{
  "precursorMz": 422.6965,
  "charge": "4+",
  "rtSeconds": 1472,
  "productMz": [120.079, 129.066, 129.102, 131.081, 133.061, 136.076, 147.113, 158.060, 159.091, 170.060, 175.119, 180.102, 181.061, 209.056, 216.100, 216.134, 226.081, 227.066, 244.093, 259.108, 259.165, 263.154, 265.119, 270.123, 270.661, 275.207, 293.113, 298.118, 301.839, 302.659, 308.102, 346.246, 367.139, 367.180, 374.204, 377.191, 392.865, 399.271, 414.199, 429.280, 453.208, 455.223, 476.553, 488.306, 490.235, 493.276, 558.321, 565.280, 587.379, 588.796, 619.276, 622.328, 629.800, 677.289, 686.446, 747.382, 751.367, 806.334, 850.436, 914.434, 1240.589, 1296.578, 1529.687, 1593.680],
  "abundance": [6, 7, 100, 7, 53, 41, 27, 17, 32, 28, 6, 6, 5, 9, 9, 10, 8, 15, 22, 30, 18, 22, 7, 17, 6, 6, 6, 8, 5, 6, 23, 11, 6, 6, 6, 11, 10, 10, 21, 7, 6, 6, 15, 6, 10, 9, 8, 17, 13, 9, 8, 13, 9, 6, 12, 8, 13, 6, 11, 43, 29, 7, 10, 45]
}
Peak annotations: y1 +K at 147.113, y2 +K at 275.207, y3 +A at 346.246, y4 +M[+15.9949] at 493.276, y5 +E at 622.328, y6 +E at 751.367, y7 +Y at 914.434, y9++ +SK at 565.280, y9+++ at 377.191, y10++ +E at 629.800, b2 +DQ at 244.093, y1-H2O at 129.102, y4-CH4SO at 429.280, y5-CH4SO at 558.321, y5-H2O++ at 302.659, y6-H2O++ at 367.180, y7-CH4SO at 850.436, y10-H2O at 1240.589, b2-H2O at 226.081, b2-NH3 at 227.066, a2 at 216.100, Imm-Y at 136.076, Imm-W at 159.091
Suggested sequence: DQWESKYEEM[+15.9949]AKK, 99%
Formula: C73H110N18O26S
Calculated mass: 1686.7559 Da
Cleavages seen: 10 of 12
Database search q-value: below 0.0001
Order not fixed by the main ion series: D1-Q2, S5-K6

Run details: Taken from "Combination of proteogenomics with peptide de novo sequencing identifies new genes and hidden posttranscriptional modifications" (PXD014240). Sample source (organism): Sordaria macrospora. Sample details: strain: R19027 (wild type); genotype: wild type; genome: PRJNA391581; material: mycelium; time: 7 days; medium: BMM liquid medium; method: trypsin digestion, pH 8. Protease used: trypsin.